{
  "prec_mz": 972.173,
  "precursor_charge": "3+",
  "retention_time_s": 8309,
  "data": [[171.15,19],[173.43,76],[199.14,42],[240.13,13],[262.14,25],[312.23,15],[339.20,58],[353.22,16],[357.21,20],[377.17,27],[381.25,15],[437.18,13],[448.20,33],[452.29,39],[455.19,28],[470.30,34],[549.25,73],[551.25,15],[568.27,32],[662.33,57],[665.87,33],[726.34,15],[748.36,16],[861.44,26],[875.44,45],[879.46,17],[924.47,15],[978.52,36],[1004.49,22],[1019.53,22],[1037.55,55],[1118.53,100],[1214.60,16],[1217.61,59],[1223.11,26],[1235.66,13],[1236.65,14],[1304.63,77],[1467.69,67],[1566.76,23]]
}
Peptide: VVISAPAGNDLPTIVYSVNENVLTADDK [99%]
Molecular formula: C128H208N32O45 | Residues the ladder does not order: S4-A5, P6-D10, P12-T13, S17-V18, N21-V22, D27-K28
Fragment ions:
* 1118.53 = y10
* 1304.63 = y12
* 549.25 = y5
* 1467.69 = y13
* 662.33 = y6
* 1037.55 = b11
* 875.44 = y8
* 199.14 = b2
* 452.29 = b5-H2O
* 470.30 = b5
* 448.20 = y4
* 568.27 = int(PAGNDL)
* 455.19 = int(PAGND)
* 377.17 = y3
* 1223.11 = y23^2
* 262.14 = y2
* 1566.76 = y14
* 1004.49 = y9
* 171.15 = a2
* 1214.60 = y23-NH3^2
* 924.47 = b10
* 381.25 = b4-H2O
* 312.23 = b3
* 1236.65 = b13 iso1
* 240.13 = int(APA)
* 1235.66 = b13

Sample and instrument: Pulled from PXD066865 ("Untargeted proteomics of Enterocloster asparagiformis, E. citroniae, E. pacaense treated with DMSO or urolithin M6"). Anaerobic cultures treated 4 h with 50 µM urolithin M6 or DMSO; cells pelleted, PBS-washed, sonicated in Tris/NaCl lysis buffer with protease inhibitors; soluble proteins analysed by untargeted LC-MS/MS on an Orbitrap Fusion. Digestion protease: trypsin. Spectra were acquired on Orbitrap Fusion.